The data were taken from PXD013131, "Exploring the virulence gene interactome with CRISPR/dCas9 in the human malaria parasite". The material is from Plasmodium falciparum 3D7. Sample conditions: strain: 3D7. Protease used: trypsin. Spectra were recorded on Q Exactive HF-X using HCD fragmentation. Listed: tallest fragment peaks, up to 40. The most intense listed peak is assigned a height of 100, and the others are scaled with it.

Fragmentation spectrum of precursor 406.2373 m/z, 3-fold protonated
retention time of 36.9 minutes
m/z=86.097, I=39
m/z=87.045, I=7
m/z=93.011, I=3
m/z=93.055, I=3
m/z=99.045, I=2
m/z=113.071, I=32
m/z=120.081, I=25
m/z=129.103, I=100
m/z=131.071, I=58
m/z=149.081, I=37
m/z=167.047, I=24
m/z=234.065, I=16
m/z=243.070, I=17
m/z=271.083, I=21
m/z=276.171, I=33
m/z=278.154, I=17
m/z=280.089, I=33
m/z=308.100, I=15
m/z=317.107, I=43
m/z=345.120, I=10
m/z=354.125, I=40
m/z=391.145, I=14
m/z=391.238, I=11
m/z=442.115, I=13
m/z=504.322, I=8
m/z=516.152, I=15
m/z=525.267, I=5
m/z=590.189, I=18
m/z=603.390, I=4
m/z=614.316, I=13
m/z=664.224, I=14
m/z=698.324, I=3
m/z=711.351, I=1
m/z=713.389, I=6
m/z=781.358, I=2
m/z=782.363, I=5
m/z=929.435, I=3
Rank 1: KPDTTAVIIMK
Estimated probability: 90%
Formula: C54H97N13O16S
Error: +0.3 ppm
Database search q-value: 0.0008
Protein match: 60S ribosomal protein L38 (PF3D7_1130100, Q8II62)
Protein positions: 17-27
Protein's organism: Plasmodium falciparum
Order not fixed by the main ion series: K1-A6, M10-K11
Labelled peaks: [(86.097, "immonium L/I"), (129.103, "y1-H2O"), (278.154, "y2"), (391.238, "y3"), (504.322, "y4"), (525.267, "b5-H2O"), (603.390, "y5"), (614.316, "b6"), (713.389, "b7")]